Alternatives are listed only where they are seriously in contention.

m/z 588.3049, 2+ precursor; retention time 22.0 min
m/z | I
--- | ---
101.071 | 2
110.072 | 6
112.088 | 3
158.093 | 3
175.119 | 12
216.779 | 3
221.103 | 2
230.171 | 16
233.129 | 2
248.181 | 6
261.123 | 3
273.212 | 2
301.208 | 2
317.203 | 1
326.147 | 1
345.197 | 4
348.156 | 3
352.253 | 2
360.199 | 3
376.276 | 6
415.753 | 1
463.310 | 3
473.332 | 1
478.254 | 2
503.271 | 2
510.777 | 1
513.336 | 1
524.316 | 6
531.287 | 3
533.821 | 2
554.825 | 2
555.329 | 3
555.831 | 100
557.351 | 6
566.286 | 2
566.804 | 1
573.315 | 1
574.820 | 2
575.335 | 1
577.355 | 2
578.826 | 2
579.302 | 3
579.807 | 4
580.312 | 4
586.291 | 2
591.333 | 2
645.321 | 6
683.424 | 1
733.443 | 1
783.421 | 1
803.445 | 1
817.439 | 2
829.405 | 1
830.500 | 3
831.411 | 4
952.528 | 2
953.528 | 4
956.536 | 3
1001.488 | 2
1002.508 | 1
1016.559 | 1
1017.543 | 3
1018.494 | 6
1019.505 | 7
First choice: [+229.1629]-DWNPSTAR (strong, 90%)
PTMs: a TMT 6/10/11-plex tag on the N-terminus
Bond coverage: 4 of 7
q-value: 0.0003
Protein match: WD repeat domain 47 (Wdr47, G3V9M3)
Organism: Rattus norvegicus
Observed mass: 1174.595 Da
Order taken from the database: W2-N3, P4-S5, T6-A7
Peak annotations:
112.088 → immonium R-NH3
158.093 → y1-NH3
175.119 → y1
230.171 → whole tag
317.203 → a1
345.197 → b1
579.302 → prec-H2O++
579.807 → prec-H2O++ M+1
580.312 → prec-H2O++ M+2
645.321 → b3
829.405 → b5
831.411 → y7
1001.488 → b7

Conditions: The biological material was derived from Rattus norvegicus. Experimental condition: material: adenohypophysis; multiplexed conditions: negative control and GnRH (gonadorelin) treated. The protease used was trypsin. MS/MS on Q Exactive HF, fragmentation by HCD.